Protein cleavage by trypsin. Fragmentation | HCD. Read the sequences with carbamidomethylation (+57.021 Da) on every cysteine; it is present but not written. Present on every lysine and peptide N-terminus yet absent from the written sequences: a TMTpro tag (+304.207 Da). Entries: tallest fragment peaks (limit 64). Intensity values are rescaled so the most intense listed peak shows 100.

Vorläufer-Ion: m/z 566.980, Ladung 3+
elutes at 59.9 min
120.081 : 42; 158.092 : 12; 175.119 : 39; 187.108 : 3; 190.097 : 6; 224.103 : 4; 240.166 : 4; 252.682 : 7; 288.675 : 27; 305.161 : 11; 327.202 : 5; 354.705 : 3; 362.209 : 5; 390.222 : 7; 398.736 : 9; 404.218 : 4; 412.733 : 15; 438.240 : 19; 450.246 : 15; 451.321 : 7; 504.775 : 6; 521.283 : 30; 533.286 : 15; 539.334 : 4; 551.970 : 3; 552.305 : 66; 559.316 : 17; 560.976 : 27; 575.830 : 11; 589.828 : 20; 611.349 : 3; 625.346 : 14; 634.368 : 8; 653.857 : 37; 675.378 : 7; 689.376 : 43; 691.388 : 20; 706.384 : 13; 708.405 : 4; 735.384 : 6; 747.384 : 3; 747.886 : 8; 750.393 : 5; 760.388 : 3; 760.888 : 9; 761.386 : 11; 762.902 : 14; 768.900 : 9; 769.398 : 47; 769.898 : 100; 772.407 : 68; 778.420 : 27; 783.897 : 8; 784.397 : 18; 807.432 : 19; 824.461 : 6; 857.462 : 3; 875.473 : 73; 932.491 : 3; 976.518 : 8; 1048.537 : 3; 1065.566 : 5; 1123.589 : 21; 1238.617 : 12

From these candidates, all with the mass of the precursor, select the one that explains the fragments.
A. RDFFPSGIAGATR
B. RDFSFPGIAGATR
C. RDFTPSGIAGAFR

Candidate C, RDFTPSGIAGAFR. Matches among the b and y ions: 8 for A, 8 for B and 22 for C.

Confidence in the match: 99%
Annotated peaks: 175.119 y1; 450.246 y4; 521.283 y5; 634.368 y6; 691.388 y7; 778.420 y8; 875.473 y9; 438.240 y9++; 976.518 y10; 1123.589 y11; 1238.617 y12; 288.675 b2++; 362.209 b3++; 824.461 b4; 412.733 b4++; 504.775 b6++; 1065.566 b7; 533.286 b7++; 589.828 b8++; 625.346 b9++; 653.857 b10++; 689.376 b11++; 158.092 y1-NH3; 305.161 y2-NH3; 857.462 y9-H2O; 559.316 b2-NH3; 706.384 b3-NH3; 807.432 b4-NH3; 404.218 b4-NH3++; 1048.537 b7-NH3; 560.976 parent-H2O+++; 120.081 immonium F